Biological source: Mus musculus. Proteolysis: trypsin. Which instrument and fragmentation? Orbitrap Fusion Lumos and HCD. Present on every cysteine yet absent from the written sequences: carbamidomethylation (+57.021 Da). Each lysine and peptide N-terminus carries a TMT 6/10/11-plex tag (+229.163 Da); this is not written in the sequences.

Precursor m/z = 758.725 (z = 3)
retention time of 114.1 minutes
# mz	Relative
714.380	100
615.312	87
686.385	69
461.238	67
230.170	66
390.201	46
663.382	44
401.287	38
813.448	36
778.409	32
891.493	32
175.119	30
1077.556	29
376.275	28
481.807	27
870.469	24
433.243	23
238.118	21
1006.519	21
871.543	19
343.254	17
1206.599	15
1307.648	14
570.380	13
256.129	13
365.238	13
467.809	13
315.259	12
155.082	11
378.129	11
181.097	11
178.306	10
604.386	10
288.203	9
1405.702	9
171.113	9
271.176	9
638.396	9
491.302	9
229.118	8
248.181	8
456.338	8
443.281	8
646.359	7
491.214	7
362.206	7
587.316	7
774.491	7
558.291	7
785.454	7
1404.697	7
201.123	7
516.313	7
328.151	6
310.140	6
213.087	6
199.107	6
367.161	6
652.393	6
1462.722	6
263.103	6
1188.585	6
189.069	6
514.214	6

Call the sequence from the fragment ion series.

Precursor (3+) at m/z 758.725: neutral mass 2273.153 Da.

y series (read from the C-terminus; start 19.018, water plus a proton):
y1 175.119: +156.101 = R
y2 288.203: +113.084 = L/I
y3 401.287: +113.084 = L/I
y4 516.313: +115.026 = D
y5 663.382: +147.069 = F
y6 778.409: +115.027 = D
y7 891.493: +113.084 = L/I
y8 1006.519: +115.026 = D
y9 1077.556: +71.037 = A
y10 1206.599: +129.043 = E
y11 1307.648: +101.049 = T
y12 1404.697: +97.049 = P
The whole peptide (MH+) lies 869.46 above the last y ion, matching unidentified residues

From a start of one proton (1.007), the b ions read from the N-terminal end:
b1 390.201: +389.194 = C(+57.02) with the terminal +229.16
b2 461.238: +71.037 = A
b3 558.291: +97.053 = P
b4 615.312: +57.021 = G
b5 714.380: +99.068 = V
b6 813.448: +99.068 = V
b7 870.469: +57.021 = G

CAPGVVGPTEADIDFDIIR matches; calculated mass 2273.156 Da. The mass differences alone cannot distinguish L from I.

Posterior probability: 99%
Identified fragments: 155.082 is int PG | 171.113 is int PT-CO | 175.119 is y1 | 181.097 is int PT-H2O | 199.107 is int PT | 201.123 is int DI-CO | 229.118 is int DI | 230.170 is tag ion | 238.118 is int GPT-H2O | 256.129 is int GPT | 263.103 is int DF | 271.176 is y2-NH3 | 288.203 is y2 | 310.140 is int PTE-H2O | 328.151 is int PTE | 362.206 is a1 | 378.129 is int DFD | 390.201 is b1 | 401.287 is y3 | 433.243 is a2 | 461.238 is b2 | 491.214 is int DIDF | 514.214 is int PTEAD | 516.313 is y4 | 558.291 is b3 | 587.316 is a4 | 615.312 is b4 | 646.359 is y5-NH3 | 663.382 is y5 | 686.385 is a5 | 714.380 is b5 | 778.409 is y6 | 785.454 is a6 | 813.448 is b6 | 870.469 is b7 | 891.493 is y7 | 1006.519 is y8 | 1077.556 is y9 | 1188.585 is y10-H2O | 1206.599 is y10 | 1307.648 is y11 | 1404.697 is y12 | 1405.702 is y12 isotope